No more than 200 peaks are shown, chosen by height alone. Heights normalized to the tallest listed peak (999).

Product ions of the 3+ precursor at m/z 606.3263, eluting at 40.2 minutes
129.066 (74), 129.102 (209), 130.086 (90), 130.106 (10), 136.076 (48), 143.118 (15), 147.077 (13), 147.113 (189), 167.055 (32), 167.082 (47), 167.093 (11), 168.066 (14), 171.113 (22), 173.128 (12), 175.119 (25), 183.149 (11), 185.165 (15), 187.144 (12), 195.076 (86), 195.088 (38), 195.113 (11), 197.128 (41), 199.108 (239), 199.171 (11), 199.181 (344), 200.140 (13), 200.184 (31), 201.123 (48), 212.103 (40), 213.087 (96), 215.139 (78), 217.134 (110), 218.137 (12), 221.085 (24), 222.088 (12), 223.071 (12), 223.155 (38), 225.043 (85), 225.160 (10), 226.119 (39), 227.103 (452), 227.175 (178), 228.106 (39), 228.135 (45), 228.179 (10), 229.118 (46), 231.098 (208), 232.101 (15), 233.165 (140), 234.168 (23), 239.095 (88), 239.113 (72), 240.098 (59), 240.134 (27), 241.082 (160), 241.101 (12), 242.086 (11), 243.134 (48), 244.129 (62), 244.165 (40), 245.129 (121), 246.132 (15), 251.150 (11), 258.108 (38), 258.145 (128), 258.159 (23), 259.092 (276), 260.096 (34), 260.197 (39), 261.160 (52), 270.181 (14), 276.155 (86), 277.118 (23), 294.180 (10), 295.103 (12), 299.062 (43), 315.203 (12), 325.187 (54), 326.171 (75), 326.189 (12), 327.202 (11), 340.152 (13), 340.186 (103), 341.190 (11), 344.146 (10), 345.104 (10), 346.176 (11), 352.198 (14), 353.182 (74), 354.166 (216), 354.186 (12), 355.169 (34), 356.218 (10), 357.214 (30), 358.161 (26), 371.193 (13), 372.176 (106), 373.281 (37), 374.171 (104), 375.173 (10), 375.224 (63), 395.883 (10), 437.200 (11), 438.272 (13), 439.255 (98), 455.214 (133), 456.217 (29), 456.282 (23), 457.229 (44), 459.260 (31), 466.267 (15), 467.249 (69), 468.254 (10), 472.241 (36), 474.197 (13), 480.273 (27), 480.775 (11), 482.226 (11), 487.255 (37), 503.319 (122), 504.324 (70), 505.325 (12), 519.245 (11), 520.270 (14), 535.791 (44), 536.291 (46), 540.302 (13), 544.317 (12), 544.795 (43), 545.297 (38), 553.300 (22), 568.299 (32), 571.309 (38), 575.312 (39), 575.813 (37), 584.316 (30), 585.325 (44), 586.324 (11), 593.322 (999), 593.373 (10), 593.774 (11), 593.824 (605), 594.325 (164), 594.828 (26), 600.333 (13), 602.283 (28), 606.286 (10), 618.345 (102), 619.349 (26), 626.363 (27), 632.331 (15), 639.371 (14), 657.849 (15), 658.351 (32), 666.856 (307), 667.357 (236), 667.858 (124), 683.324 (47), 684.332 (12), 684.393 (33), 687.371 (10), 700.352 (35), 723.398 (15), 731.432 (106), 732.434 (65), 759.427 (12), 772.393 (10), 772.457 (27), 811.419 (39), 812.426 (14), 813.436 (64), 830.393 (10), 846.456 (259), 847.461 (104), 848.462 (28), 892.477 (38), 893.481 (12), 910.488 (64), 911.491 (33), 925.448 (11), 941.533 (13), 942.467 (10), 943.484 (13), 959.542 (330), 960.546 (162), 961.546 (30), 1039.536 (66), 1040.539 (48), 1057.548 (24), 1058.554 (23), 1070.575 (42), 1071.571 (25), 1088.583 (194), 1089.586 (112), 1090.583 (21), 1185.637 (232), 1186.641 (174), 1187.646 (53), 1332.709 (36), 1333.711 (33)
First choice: EQ[Deamidated]LIFPEIDIDKVEK 0.98
PTMs: deamidation on Q2
Elemental formula: C83H133N17O28
Error: +3.6 ppm
Cleavages seen: 13 of 14
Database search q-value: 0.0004
Measured neutral mass: 1815.957 Da
Peak labels: 147.113 (y1) | 276.155 (y2) | 375.224 (y3) | 503.319 (y4) | 618.345 (y5) | 731.432 (y6) | 846.456 (y7) | 959.542 (y8) | 480.273 (y8++) | 1088.583 (y9) | 544.795 (y9++) | 1185.637 (y10) | 593.322 (y10++) | 1332.709 (y11) | 666.856 (y11++) | 723.398 (y12++) | 259.092 (b2) | 372.176 (b3) | 632.331 (b5) | 129.102 (y1-H2O) | 130.086 (y1-NH3) | 258.145 (y2-H2O) | 357.214 (y3-H2O) | 600.333 (y5-H2O) | 941.533 (y8-H2O) | 1070.575 (y9-H2O) | 535.791 (y9-H2O++) | 584.316 (y10-H2O++) | 657.849 (y11-H2O++) | 241.082 (b2-H2O) | 354.166 (b3-H2O) | 467.249 (b4-H2O) | 231.098 (a2) | 199.108 (internal-PE-CO) | 199.181 (internal-LI-CO) | 201.123 (internal-ID-CO) | 215.139 (internal-Q[Deamidated]L-CO) | 217.134 (internal-FP-CO) | 227.103 (internal-PE) | 227.175 (internal-LI) | 229.118 (internal-ID) | 233.165 (internal-IF-CO) | 243.134 (internal-Q[Deamidated]L) | 244.129 (internal-DK) | 245.129 (internal-FP) | 261.160 (internal-IF) | 340.152 (internal-EID-H2O) | 340.186 (internal-PEI) | 344.146 (internal-DID) | 356.218 (internal-Q[Deamidated]LI) | 358.161 (internal-EID) | 374.171 (internal-FPE) | 455.214 (internal-PEID) | 456.282 (internal-IDKV) | 457.229 (internal-IDID) | 472.241 (internal-DIDK) | 487.255 (internal-IFPE) | 568.299 (internal-PEIDI) | 683.324 (internal-PEIDID) | 130.106 (y1-H2O iso1) | 200.184 (internal-LI-CO iso1) | 218.137 (internal-FP-CO iso1) | 228.106 (internal-PE iso1) | 228.179 (internal-LI iso1) | 232.101 (a2 iso1) | 234.168 (internal-IF-CO iso1) | 242.086 (b2-H2O iso1) | 246.132 (internal-FP iso1) | 260.096 (b2 iso1) | 341.190 (internal-PEI iso1) | 355.169 (b3-H2O iso1) | 375.173 (internal-FPE iso1) | 456.217 (internal-PEID iso1) | 468.254 (b4-H2O iso1) | 480.775 (y8++ iso1) | 504.324 (y4 iso1) | 505.325 (y4 iso2) | 536.291 (y9-H2O++ iso1) | 545.297 (y9++ iso1) | 593.824 (y10++ iso1) | 594.325 (y10++ iso2) | 594.828 (y10++ iso3) | 619.349 (y5 iso1) | 667.357 (y11++ iso1) | 667.858 (y11++ iso2) | 684.332 (internal-PEIDID iso1) | 732.434 (y6 iso1) | 847.461 (y7 iso1) | 848.462 (y7 iso2) | 960.546 (y8 iso1) | 961.546 (y8 iso2) | 1071.571 (y9-H2O iso1) | 1089.586 (y9 iso1) | 1090.583 (y9 iso2) | 1186.641 (y10 iso1) | 1187.646 (y10 iso2) | 1333.711 (y11 iso1)

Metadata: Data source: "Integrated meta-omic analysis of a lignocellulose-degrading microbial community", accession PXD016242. The sample: organism: SEM1b microbial consortium (Ruminiclostridium thermocellum, Coprothermobacter proteolyticus, Methanothermobacter thermautotrophicus and others); material: cells from culture; medium: spruce cellulose medium; time: 13 h. Proteins were digested with trypsin. Fragment spectra were generated by HCD and measured on Q Exactive.